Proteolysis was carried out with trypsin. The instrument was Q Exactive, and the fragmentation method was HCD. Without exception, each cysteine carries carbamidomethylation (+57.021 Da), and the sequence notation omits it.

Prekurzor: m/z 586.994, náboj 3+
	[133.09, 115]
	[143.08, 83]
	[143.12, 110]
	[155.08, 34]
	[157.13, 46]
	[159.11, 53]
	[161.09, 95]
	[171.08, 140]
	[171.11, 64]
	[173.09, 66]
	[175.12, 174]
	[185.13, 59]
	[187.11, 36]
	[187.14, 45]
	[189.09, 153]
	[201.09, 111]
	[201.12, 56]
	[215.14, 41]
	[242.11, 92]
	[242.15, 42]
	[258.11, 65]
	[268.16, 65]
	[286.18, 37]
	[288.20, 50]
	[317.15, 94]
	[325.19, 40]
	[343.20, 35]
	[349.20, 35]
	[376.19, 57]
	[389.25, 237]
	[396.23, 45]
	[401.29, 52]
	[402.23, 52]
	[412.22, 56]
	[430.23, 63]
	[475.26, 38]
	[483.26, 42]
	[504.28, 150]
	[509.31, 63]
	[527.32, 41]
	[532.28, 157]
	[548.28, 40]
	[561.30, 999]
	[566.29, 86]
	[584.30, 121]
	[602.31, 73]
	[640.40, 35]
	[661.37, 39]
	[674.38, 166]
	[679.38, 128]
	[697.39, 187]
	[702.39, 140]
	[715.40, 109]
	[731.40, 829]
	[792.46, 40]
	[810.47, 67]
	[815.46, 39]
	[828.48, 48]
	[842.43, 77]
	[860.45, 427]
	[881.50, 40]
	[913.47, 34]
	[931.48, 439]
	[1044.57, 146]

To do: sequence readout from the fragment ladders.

The precursor is at m/z 586.994, its charge is 3+, and its neutral mass is 1757.960 Da.

Stepping through the y ions from the C-terminus, beginning from water plus a proton (19.018):
y1 175.12: +156.10 = R
y2 288.20: +113.08 = L/I
y3 389.25: +101.05 = T
y4 504.28: +115.03 = D
y5 561.30: +57.02 = G
y6 674.38: +113.08 = L/I
y7 731.40: +57.02 = G
y8 860.45: +129.05 = E
y9 931.48: +71.03 = A
y10 1044.57: +113.09 = L/I
Spacing between the final y ion and MH+: 714.40 = an unread stretch

b series, N-terminal residue first, counted from a proton (1.007):
b2 189.09: +188.08 = perhaps S + T (order unknown)
b? 317.15: +128.06 = perhaps Q, or A + G (order unknown)
b? 430.23: +113.08 = L/I
b? 602.31: +172.08 = perhaps A + T (order unknown)
b? 715.40: +113.09 = L/I
b? 828.48: +113.08 = L/I

Partial sequence: (188.08 Da)(128.06 Da)L(172.08 Da)LLAEGLGDTLR. L = Leu or Ile.

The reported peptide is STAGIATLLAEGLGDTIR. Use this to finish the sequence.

- ST: calculated 188.080, observed 188.08
- AG: calculated 128.059, observed 128.06
- AT: calculated 172.085, observed 172.08
The peptide's calculated mass is 1757.952 Da.

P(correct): 99%
Assigned peaks: 561.30 -> y5+, 731.40 -> y7+, 931.48 -> y9+, 860.45 -> y8+, 389.25 -> y3+, 697.39 -> b8-H2O+, 175.12 -> y1+, 674.38 -> y6+, 189.09 -> b2+, 504.28 -> y4+, 1044.57 -> y10+, 171.08 -> b2-H2O+, 584.30 -> b7-H2O+, 201.09 -> int. AE, 143.12 -> int. GI-CO, 715.40 -> b8+, 161.09 -> a2+, 317.15 -> b4+, 242.11 -> b3-H2O+, 842.43 -> y8-H2O+, 602.31 -> b7+, 810.47 -> b9-H2O+, 173.09 -> int. TA, 268.16 -> int. IAT-H2O, 258.11 -> int. AEG, 171.11 -> int. GI, 430.23 -> b5+, 185.13 -> int. IA, 412.22 -> b5-H2O+, 402.23 -> a5+, 288.20 -> y2+, 828.48 -> b9+, 157.13 -> int. IA-CO, 187.14 -> int. TL-CO, 242.15 -> int. AGI, 483.26 -> b6-H2O+, 215.14 -> int. TL, 881.50 -> b10-H2O+, 286.18 -> int. IAT, 343.20 -> int. TAGI, 155.08 -> int. TA-H2O, 913.47 -> y9-H2O+